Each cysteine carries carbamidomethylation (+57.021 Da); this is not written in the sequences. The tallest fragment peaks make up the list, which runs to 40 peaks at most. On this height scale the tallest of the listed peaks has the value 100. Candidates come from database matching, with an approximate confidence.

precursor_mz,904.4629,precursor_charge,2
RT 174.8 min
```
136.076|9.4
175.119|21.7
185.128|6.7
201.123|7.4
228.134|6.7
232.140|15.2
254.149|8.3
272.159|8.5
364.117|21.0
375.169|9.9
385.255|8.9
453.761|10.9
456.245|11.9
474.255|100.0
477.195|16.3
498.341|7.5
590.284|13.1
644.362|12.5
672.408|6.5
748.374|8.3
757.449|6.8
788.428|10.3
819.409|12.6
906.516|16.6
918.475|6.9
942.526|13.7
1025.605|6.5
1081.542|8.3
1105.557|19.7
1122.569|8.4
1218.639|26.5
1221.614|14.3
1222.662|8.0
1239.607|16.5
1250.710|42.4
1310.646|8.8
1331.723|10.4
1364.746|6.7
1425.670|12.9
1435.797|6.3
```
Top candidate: SEM[Oxidation]LLLM[Dioxidation]GQLGIPTEK
Est. probability: 0.90
Molecular formula: C77H134N18O27S2 | Calculated monoisotopic mass: 1806.9107 Da | Mass error: +0.3 ppm | Bonds covered: 8 of 15 | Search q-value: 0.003
Fragment ions: 364.117 (b3), 456.245 (y4-H2O), 474.255 (y4), 590.284 (b5), 644.362 (y6), 757.449 (y7), 942.526 (y9), 1105.557 (y10), 1218.639 (y11), 1331.723 (y12)

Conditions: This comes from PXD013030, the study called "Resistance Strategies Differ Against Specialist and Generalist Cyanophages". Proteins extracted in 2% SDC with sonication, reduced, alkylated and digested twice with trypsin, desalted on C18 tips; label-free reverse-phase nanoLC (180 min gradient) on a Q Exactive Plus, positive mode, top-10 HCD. Sample conditions: organism: Synechococcus; treatment: cyanophage infection. Digest: trypsin. Peptides were fragmented with HCD.